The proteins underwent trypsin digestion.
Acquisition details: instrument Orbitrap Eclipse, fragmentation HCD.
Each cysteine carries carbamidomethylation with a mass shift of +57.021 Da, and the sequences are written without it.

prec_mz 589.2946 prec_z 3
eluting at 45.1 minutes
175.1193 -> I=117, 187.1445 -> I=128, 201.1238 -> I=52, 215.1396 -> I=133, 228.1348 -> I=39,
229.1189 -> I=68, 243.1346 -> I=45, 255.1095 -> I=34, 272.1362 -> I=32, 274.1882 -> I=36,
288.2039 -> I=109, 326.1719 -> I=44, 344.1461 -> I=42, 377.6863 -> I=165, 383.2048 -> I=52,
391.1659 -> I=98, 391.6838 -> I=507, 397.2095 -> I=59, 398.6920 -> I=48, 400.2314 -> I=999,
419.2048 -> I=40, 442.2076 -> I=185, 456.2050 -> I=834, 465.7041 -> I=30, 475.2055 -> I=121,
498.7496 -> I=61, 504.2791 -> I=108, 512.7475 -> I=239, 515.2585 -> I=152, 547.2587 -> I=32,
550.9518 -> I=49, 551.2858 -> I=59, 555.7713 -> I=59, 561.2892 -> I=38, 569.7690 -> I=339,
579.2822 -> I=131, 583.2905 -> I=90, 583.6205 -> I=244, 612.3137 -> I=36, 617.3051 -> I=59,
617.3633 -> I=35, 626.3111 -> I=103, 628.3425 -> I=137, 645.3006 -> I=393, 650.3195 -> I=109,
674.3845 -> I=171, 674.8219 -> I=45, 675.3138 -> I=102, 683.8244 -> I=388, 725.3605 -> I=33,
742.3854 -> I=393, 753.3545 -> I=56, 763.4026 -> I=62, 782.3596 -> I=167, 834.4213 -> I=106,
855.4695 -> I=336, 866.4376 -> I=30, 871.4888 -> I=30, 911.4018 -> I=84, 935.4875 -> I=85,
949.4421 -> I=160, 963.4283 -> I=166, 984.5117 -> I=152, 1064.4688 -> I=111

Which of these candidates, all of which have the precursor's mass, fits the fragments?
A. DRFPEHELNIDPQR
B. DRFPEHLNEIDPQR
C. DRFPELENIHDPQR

Choose A, DRFPEHELNIDPQR.

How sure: near certain
Peak identities: 175.1193 (y1), 215.1396 (internal EL-CO), 228.1348 (internal LN), 243.1346 (internal EL), 255.1095 (b2-NH3), 272.1362 (b2), 326.1719 (internal IDP), 383.2048 (y3-NH3), 391.6838 (b6++), 400.2314 (y3), 419.2048 (b3), 456.2050 (b7++), 512.7475 (b8++), 515.2585 (y4), 550.9518 (y13+++), 551.2858 (y13+++ isotope), 561.2892 (y9++), 569.7690 (b9++), 583.2905 (parent-H2O+++), 583.6205 (parent-NH3+++), 617.3051 (b10-H2O++), 626.3111 (b10++), 628.3425 (y5), 645.3006 (b5), 674.8219 (b11-H2O++), 675.3138 (b11-NH3++), 683.8244 (b11++), 725.3605 (y6-NH3), 742.3854 (y6), 782.3596 (b6), 855.4695 (y7), 911.4018 (b7), 984.5117 (y8)
Another precursor seems to contribute: LDDCGLTEVR, 2+, precursor 589.28. Ions: 229.1189 (b2), 274.1882 (y2), 344.1461 (b3), 504.2791 (y4), 617.3633 (y5), 674.3845 (y6), 834.4213 (y7), 949.4421 (y8), 1064.4688 (y9)